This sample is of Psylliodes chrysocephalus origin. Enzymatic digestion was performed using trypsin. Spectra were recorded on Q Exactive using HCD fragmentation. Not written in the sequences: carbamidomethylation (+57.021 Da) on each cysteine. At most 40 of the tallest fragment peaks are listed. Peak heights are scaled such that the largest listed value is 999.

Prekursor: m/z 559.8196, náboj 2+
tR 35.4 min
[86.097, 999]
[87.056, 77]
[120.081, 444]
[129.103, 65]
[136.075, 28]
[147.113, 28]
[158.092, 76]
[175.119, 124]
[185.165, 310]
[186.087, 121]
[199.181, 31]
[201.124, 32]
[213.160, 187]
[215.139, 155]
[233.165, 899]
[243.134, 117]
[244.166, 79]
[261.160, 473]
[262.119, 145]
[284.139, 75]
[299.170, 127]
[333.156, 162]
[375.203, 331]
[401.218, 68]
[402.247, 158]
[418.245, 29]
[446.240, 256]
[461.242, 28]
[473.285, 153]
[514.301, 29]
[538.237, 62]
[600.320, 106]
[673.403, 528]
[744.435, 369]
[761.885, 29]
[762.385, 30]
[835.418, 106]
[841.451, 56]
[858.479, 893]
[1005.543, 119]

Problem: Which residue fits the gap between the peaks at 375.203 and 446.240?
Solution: The match is alanine (A): gap 71.037, residue mass 71.037.

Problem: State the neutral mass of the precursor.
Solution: Applying (m/z − 1.00728) × 2 yields 1117.625 Da.

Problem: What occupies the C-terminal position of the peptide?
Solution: Arginine, i.e. R.

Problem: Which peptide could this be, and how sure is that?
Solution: IFNAISAGVAR
Certainty: 99%
Other possibilities: none close

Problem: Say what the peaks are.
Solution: {"Imm-L/I": 86.10, "a2": 233.17, "y9": 858.48, "y7": 673.40, "b2": 261.16, "Imm-F": 120.08, "y8": 744.44, "b3": 375.20, "b4": 446.24, "int FNA": 333.16, "y4": 402.25, "y5": 473.29, "int FN": 262.12, "int NAI": 299.17, "y1": 175.12, "int NA": 186.09, "y10": 1005.54, "Imm-N": 87.06, "y1-NH3": 158.09, "y9-NH3": 841.45, "int IS": 201.12, "a4": 418.25}

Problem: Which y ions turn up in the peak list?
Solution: y1, y4, y5, y7, y8, y9 and y10.